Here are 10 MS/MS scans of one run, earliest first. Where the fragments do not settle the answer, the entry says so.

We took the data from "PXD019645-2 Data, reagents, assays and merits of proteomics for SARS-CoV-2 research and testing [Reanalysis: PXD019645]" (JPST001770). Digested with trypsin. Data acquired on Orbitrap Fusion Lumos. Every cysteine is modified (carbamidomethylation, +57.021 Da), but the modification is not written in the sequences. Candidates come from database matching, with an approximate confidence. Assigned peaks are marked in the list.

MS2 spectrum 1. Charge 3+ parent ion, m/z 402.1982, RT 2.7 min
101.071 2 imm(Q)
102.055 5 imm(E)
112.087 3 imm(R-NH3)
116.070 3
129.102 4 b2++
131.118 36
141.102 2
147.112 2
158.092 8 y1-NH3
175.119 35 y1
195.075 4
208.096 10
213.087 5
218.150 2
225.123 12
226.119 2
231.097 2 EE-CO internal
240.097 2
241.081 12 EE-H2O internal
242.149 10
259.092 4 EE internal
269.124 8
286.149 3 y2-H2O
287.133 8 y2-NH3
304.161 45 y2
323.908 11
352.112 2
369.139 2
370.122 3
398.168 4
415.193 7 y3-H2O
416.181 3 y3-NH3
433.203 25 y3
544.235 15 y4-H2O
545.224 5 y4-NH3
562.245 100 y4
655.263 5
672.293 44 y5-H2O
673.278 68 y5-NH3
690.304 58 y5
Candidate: KKEEQEEER
Certainty: 0.98

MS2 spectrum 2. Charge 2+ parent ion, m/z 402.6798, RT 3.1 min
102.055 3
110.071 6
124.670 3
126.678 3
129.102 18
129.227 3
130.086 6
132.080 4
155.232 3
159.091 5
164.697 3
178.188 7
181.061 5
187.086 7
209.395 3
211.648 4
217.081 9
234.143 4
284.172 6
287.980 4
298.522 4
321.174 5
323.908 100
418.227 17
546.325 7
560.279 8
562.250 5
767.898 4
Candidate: unassigned

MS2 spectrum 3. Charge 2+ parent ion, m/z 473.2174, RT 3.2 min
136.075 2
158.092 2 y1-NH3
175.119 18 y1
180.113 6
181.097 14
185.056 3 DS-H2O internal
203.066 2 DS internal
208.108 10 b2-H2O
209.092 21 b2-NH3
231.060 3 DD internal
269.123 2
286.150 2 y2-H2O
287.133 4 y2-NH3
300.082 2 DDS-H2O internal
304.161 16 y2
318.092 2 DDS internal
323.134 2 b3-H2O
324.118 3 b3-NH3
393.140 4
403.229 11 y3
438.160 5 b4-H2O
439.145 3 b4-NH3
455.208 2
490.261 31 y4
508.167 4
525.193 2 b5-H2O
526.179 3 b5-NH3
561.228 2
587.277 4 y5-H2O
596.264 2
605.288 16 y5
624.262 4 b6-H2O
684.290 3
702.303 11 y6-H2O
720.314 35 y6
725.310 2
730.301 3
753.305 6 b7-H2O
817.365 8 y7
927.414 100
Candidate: QPDDSVER
Certainty: 0.99

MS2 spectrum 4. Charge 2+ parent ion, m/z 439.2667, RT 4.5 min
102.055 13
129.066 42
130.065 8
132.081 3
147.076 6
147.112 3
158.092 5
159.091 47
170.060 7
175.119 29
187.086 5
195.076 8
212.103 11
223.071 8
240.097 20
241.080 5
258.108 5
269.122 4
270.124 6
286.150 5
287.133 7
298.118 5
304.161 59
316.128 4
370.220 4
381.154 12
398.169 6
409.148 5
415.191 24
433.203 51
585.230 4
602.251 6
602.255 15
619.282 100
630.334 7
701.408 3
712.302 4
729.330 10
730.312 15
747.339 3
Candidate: none found

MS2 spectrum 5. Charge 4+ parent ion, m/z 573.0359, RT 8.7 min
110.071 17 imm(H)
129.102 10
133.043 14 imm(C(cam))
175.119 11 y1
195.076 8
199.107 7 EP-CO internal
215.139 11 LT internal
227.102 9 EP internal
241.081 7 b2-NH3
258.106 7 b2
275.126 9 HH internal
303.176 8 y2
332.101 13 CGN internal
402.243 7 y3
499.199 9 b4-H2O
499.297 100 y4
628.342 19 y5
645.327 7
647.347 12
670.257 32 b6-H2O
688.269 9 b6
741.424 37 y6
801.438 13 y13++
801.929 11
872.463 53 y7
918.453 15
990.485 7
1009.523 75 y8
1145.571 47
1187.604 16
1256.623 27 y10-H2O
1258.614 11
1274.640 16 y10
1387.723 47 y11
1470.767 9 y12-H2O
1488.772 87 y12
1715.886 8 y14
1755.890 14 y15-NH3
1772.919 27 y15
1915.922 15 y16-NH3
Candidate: QEVCGNLTLQHHMLEPVQR
Certainty: 0.99

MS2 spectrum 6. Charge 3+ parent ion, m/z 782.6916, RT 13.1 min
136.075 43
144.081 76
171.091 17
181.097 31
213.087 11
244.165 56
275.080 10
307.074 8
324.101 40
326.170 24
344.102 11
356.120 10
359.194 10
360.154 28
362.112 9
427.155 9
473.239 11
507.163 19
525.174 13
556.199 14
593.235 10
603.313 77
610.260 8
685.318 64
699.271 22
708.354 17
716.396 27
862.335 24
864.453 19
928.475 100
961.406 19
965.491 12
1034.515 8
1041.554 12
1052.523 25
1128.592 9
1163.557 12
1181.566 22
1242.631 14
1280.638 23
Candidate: none found

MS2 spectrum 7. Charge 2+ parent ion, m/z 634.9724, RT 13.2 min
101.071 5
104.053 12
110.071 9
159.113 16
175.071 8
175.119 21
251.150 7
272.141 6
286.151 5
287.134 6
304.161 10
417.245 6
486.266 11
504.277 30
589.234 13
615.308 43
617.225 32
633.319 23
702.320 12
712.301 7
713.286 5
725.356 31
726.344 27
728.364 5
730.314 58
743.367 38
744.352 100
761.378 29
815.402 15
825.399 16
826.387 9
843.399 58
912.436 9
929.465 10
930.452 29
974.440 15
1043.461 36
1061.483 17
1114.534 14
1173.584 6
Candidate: not identified

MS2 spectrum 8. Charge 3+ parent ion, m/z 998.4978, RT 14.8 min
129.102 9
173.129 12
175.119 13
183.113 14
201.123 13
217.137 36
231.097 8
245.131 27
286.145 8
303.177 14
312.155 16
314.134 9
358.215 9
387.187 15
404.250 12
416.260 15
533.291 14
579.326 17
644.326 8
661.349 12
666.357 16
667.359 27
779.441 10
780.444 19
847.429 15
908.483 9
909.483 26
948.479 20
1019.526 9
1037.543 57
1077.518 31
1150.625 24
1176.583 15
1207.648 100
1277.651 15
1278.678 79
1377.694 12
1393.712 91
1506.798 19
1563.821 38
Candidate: none found
Some peaks fit a peptide that may have been co-isolated: VTETGLDAGLQELSYLQR (2+, m/z 997.02): y1 175.119, b2 201.123, y2 303.177, y3 416.260, y4 579.326, y5 666.357, y6 779.441, y7 908.483

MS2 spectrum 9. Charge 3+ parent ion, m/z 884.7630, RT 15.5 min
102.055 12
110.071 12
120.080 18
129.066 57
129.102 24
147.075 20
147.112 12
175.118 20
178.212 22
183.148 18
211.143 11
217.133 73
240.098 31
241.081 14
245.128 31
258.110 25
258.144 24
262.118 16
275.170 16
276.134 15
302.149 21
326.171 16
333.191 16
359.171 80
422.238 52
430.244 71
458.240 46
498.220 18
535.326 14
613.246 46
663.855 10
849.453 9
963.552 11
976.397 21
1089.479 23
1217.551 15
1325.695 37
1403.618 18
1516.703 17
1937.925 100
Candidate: unassigned

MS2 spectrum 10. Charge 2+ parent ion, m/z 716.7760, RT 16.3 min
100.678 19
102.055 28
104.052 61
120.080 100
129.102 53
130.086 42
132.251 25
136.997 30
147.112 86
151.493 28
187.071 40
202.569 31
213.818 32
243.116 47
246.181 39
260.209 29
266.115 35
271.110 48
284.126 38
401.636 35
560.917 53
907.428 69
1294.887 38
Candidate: no reliable match